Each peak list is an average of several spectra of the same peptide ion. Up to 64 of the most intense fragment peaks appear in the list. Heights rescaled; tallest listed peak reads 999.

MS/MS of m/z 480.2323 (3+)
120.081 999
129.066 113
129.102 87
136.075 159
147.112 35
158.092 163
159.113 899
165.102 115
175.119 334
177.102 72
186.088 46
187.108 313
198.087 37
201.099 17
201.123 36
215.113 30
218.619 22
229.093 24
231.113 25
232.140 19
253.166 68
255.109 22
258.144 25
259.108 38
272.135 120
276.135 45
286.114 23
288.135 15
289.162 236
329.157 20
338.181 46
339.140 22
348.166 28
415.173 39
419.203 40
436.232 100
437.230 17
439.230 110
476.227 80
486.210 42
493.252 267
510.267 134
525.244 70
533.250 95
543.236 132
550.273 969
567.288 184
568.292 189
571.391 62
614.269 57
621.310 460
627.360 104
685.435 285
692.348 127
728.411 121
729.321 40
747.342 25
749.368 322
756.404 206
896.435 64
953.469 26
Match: SVAGGGGGFGAAGGFGGR, high, 99%
Calculated monoisotopic mass: 1437.6749 Da
Explained intensity: 70%
Bond coverage: 12 of 17
Protein's organism: Homo sapiens
Annotated peaks: 175.119 [y1]; 232.140 [y2]; 289.162 [y3]; 436.232 [y4]; 218.619 [y4++]; 493.252 [y5]; 550.273 [y6]; 621.310 [y7]; 692.348 [y8]; 749.368 [y9]; 896.435 [y10]; 187.108 [b2]; 258.144 [b3]; 747.342 [b10]; 158.092 [y1-NH3]; 215.113 [y2-NH3]; 272.135 [y3-NH3]; 419.203 [y4-NH3]; 476.227 [y5-NH3]; 533.250 [y6-NH3]; 525.244 [b8-H2O]; 159.113 [a2]; 129.066 [int. AG]; 186.088 [int. AGG]; 229.093 [int. GGGG]; 276.135 [int. FGA]; 120.081 [imm(F)]; 437.230 [y4 isotope]

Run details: The sample comes from Homo sapiens. Fragmentation | HCD.